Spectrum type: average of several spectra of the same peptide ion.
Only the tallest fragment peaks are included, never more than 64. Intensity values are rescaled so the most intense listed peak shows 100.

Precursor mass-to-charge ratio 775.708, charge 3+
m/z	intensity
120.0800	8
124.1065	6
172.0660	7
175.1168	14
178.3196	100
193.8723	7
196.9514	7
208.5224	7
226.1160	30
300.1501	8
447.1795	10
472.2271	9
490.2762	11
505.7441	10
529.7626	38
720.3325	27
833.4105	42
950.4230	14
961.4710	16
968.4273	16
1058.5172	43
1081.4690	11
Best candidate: DALM[+15.9949]KYETIDAPQIDDLMAR
P(correct): 90%
Alternative assignments: none close
Mods: oxidation on M4
Molecular formula: C99H161N25O35S2
Backbone bonds with an ion: 9 of 19
Explained peaks: {"y1": 175.12, "internal PQ": 226.12, "b3": 300.15, "b4": 447.18, "y8-H2O 2+": 472.23, "y4": 490.28, "y9 2+": 529.76, "y6": 720.33, "y7": 833.41, "b8-H2O": 950.42, "y8": 961.47, "b8": 968.43, "y9": 1058.52}

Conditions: This sample is of Escherichia coli origin. Fragmentation: HCD.